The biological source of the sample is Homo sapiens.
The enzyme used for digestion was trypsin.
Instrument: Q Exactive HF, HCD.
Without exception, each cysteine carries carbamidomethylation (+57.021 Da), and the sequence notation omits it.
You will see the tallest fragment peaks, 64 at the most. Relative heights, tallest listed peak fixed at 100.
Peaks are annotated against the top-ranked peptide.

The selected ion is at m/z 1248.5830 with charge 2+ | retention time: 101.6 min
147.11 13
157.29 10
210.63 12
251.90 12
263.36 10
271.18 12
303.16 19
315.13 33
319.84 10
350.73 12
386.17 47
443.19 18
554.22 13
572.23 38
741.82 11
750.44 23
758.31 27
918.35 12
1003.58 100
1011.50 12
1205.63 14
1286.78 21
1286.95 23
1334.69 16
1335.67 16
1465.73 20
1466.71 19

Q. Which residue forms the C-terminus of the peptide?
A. Lysine, i.e. K.

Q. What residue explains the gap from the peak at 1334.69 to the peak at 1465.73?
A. A difference of 131.04 is observed; it matches methionine (M), residue mass 131.04.

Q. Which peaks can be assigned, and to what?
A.
y1 +K 147.11
y6 750.44
y9 +PGV 1003.58
y12 +ESD 1334.69
y13 +M 1465.73
b3 +[Acetyl]-TGN 315.13
b4 +A 386.17
b5 +G 443.19
b6 +E 572.23
b7 +W 758.31
b8 +C 918.35
b6-18 554.22

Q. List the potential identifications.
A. [Acetyl]-TGNAGEWCLMESDPGVFTELIK
How sure: 0.99

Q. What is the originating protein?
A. Ubiquitin carboxyl-terminal hydrolase isozyme L5 (UCHL5, Q9Y5K5), residues 2 to 23.

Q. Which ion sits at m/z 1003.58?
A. The annotation at m/z 1003.58 is y9, which stands for the last 9 residues (PGVFTELIK), charge 1+.

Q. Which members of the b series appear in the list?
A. b3, b4, b5, b6, b7 and b8.

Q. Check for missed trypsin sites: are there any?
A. Zero missed sites.